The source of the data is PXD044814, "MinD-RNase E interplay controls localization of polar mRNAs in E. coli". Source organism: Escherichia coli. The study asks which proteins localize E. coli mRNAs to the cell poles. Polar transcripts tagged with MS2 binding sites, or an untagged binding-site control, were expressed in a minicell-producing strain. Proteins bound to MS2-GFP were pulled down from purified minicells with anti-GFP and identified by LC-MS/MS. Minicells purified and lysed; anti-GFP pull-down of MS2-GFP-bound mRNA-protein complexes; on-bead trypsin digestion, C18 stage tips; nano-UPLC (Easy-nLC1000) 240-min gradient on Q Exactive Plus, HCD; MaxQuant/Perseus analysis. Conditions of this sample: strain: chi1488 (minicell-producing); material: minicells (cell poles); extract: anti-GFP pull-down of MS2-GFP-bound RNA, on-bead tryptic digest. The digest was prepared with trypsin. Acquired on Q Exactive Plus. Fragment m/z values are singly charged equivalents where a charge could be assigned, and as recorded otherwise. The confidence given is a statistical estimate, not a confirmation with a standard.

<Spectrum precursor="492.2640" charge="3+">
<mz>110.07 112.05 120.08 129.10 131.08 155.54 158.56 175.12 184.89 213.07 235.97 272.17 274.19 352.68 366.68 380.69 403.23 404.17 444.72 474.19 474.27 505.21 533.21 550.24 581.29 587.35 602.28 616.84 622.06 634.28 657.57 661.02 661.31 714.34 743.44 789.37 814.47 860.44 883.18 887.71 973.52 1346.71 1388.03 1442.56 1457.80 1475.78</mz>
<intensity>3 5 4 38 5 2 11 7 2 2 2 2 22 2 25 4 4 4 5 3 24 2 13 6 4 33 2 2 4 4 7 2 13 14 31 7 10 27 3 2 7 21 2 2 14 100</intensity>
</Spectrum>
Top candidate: RSC[+57.0215]EKAGVLAEVR [very high]
Modified residues: carbamidomethylation on C3
Monoisotopic mass: 1473.7722 Da
Mass error: -1.4 ppm
Bonds covered: 10 of 12
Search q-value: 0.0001
Source protein: Small ribosomal subunit protein bS21 (rpsU, P68681)
Location: 21-33
Neutral mass: 1473.770 Da
Peak assignments: 175.12 [y1], 274.19 [y2], 403.23 [y3], 474.27 [y4], 587.35 [y5], 743.44 [y7], 814.47 [y8], 404.17 [b3], 533.21 [b4], 661.31 [b5], 366.68 [b6(2+)], 789.37 [b7], 444.72 [b8(2+)], 714.34 [b6-H2O]